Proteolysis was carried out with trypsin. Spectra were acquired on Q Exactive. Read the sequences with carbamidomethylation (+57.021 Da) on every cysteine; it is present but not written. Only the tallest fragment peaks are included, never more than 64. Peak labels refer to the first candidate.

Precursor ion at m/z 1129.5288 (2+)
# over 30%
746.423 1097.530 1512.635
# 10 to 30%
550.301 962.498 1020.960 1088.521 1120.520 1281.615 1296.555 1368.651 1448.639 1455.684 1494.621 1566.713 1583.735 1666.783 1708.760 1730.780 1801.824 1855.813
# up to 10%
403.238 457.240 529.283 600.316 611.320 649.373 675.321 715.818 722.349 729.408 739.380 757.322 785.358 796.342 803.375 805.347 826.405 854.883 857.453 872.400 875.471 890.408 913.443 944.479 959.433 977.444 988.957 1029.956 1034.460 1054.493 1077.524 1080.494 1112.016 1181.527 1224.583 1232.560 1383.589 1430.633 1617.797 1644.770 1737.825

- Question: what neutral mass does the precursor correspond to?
  With 1.00728 as the proton mass, (m/z − 1.00728) × 2 = 2257.043 Da.

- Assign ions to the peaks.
    550.301 y5
  649.373 y6 +V
  746.423 y7 +P
  875.471 y8 +E
  962.498 y9 +S
  1077.524 y10 +D
  1224.583 y11 +F
  1281.615 y12 +G
  1368.651 y13 +S
  1455.684 y14 +S
  1583.735 y15 +Q
  1730.780 y16 +M(ox)
  1801.824 y17 +A
  1029.956 y19 2+ +QE
  457.240 b4
  675.321 b6 +AM(ox)
  803.375 b7 +Q
  890.408 b8 +S
  977.444 b9 +S
  1034.460 b10 +G
  1181.527 b11 +F
  1296.555 b12 +D
  1383.589 b13 +S
  1512.635 b14 +E
  805.347 b15 2+ +P
  1708.760 b16 +V
  854.883 b16 2+
  1855.813 b17 +F
  1020.960 b19 2+ +NA
  857.453 y8-H2O
  944.479 y9-H2O
  1566.713 y15-NH3
  1666.783 y16-CH4SO
  1737.825 y17-CH4SO
  611.320 b6-CH4SO
  739.380 b7-CH4SO
  785.358 b7-H2O
  826.405 b8-CH4SO
  872.400 b8-H2O
  913.443 b9-CH4SO
  959.433 b9-H2O
  1232.560 b12-CH4SO
  1448.639 b14-CH4SO
  1494.621 b14-H2O
  796.342 b15-H2O 2+
  1097.530 parent-CH4SO 2+
  1120.520 parent-H2O 2+
  529.283 int(PVFNA)
  600.316 int(PVFNAA)

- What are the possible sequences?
  KAQEAM(ox)QSSGFDSEPVFNAAK, near certain

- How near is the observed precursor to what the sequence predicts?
  +4.8 ppm, based on a calculated m/z of 1129.5233.

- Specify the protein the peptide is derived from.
  Calcium sensing receptor, chloroplastic (CAS, Q9FN48), residues 134 to 154 (other genes whose proteins hold it: 2).

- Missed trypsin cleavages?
  missed=1; after K1.